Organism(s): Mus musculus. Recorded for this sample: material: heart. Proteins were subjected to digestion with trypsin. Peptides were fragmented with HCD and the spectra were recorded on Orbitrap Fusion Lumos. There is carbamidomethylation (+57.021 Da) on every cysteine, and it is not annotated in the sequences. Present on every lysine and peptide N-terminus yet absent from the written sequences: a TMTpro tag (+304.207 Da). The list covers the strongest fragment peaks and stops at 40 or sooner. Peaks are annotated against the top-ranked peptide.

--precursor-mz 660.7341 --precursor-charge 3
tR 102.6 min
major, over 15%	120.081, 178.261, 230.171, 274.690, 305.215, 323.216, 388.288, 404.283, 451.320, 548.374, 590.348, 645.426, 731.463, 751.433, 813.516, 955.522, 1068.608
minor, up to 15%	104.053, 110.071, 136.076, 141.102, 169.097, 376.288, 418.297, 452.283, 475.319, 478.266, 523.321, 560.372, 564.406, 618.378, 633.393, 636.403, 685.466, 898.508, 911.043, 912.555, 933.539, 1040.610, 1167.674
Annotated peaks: 451.32: y1, 548.37: y2, 274.69: y2++, 645.43: y3, 323.22: y3++, 813.52: y5, 452.28: b1, 523.32: b2, 636.40: b3, 751.43: b4, 898.51: b5, 955.52: b6, 1068.61: b7, 1167.67: b8, 1040.61: a7, 141.10: int(PA-CO), 169.10: int(PA), 120.08: immonium F, 305.22: whole tag
Proposed sequence: FALDFGLVPAPPK
Posterior probability: 99%
PTMs: only the fixed ones
Molecular formula: C84[13C]14H152N16[15N]4O22
Calculated mass: 1979.1741 Da
Share of listed intensity explained: 70%
Bond coverage: 11 of 12
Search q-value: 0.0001
Source protein: Trans-L-3-hydroxyproline dehydratase (L3hypdh, Q9CXA2)
Taxon: Mus musculus
Precursor neutral mass: 1979.180 Da
Residues whose order the peaks leave open: P9-A10